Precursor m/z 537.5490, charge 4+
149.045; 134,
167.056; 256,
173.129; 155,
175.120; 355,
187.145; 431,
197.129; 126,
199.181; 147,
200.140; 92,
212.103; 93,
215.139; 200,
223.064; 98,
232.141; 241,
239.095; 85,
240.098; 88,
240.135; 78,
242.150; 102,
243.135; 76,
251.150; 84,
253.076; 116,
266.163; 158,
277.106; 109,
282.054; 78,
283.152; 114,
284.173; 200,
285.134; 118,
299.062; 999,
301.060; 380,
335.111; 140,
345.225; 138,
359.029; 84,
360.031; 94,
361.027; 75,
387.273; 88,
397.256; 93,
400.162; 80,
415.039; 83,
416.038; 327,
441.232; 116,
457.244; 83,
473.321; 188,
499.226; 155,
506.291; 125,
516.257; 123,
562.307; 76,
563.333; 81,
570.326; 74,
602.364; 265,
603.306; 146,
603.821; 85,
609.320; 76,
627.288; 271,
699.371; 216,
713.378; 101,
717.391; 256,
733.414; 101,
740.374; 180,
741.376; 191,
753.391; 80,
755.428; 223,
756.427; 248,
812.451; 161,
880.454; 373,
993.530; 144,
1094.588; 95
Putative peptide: AKEQIEILQTLYDEKIGR
Confidence: firm, 99%
Elemental formula: C95H159N25O31
Monoisotopic mass: 2146.1634 Da
Share of listed intensity explained: 25%
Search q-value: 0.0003
Precursor neutral mass: 2146.167 Da
Residues whose order the peaks leave open: A1-K2, E3-Q4, L8-Q9
Fragment annotation:
149.045; 134 <unassigned>,
167.056; 256 <unassigned>,
173.129; 155 <unassigned>,
175.120; 355 <y1>,
187.145; 431 <unassigned>,
197.129; 126 <unassigned>,
199.181; 147 <unassigned>,
200.140; 92 <b2>,
212.103; 93 <unassigned>,
215.139; 200 <unassigned>,
223.064; 98 <unassigned>,
232.141; 241 <y2>,
239.095; 85 <unassigned>,
240.098; 88 <unassigned>,
240.135; 78 <unassigned>,
242.150; 102 <unassigned>,
243.135; 76 <unassigned>,
251.150; 84 <unassigned>,
253.076; 116 <unassigned>,
266.163; 158 <unassigned>,
277.106; 109 <unassigned>,
282.054; 78 <unassigned>,
283.152; 114 <unassigned>,
284.173; 200 <unassigned>,
285.134; 118 <unassigned>,
299.062; 999 <unassigned>,
301.060; 380 <unassigned>,
335.111; 140 <unassigned>,
345.225; 138 <y3>,
359.029; 84 <unassigned>,
360.031; 94 <unassigned>,
361.027; 75 <unassigned>,
387.273; 88 <unassigned>,
397.256; 93 <unassigned>,
400.162; 80 <unassigned>,
415.039; 83 <unassigned>,
416.038; 327 <unassigned>,
441.232; 116 <unassigned>,
457.244; 83 <b4>,
473.321; 188 <y4>,
499.226; 155 <unassigned>,
506.291; 125 <unassigned>,
516.257; 123 <unassigned>,
562.307; 76 <unassigned>,
563.333; 81 <unassigned>,
570.326; 74 <b5>,
602.364; 265 <y5>,
603.306; 146 <unassigned>,
603.821; 85 <unassigned>,
609.320; 76 <unassigned>,
627.288; 271 <unassigned>,
699.371; 216 <b6>,
713.378; 101 <unassigned>,
717.391; 256 <y6>,
733.414; 101 <unassigned>,
740.374; 180 <unassigned>,
741.376; 191 <unassigned>,
753.391; 80 <unassigned>,
755.428; 223 <unassigned>,
756.427; 248 <unassigned>,
812.451; 161 <b7>,
880.454; 373 <y7>,
993.530; 144 <y8>,
1094.588; 95 <y9>

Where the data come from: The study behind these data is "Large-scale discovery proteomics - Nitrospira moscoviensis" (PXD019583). The sample material stems from Nitrospira moscoviensis. Conditions of this sample: strain: M-1; genome: NZ_CP011801.1; material: cells; medium: NOB mineral salts medium with nitrite; setting: membrane bioreactor, steady state; extract: membrane protein fraction (DDM solubilised). Peptides were produced with trypsin as the protease. Run on Q Exactive.